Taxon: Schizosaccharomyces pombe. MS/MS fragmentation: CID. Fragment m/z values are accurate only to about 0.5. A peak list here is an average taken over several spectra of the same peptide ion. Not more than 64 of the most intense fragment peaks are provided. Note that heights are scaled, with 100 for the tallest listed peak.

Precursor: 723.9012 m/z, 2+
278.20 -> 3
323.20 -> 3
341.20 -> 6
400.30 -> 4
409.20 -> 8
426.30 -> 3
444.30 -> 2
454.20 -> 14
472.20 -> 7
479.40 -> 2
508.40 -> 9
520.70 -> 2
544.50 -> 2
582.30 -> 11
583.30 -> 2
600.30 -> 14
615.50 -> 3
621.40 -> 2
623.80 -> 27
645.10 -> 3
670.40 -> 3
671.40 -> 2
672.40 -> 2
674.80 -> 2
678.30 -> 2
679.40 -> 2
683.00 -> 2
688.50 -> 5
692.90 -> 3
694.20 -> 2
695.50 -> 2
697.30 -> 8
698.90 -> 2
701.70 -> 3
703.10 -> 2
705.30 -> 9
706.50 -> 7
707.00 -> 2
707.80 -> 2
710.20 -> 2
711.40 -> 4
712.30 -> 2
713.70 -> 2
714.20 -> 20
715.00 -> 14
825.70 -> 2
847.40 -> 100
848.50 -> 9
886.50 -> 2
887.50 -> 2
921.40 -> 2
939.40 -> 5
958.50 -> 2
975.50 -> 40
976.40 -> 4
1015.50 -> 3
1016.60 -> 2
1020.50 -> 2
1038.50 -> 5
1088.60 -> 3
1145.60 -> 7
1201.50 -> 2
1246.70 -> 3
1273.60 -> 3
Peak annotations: 409.20 is y3 +YAR; 508.40 is y4 +V; 621.40 is y5 +I; 847.40 is y7 +PE; 975.50 is y8 +Q; 1088.60 is y9 +L; 1145.60 is y10 +G; 1246.70 is y11 +T; 623.80 is y11^2; 472.20 is b5; 600.30 is b6 +Q; 697.30 is b7 +P; 939.40 is b9 +EI; 1038.50 is b10 +V; 1201.50 is b11 +Y; 958.50 is y8-NH3; 341.20 is b4-H2O; 454.20 is b5-H2O; 582.30 is b6-H2O; 1020.50 is b10-H2O; 444.30 is a5; 848.50 is y7+i; 976.40 is y8+i
Sequences that fit:
1. SITGLQPEIVYAR	99%
Molecular formula: C65H107N17O20; Cleavages seen: 10 of 12; Organism: Schizosaccharomyces pombe; Order taken from the database: S1-I2, A12-R13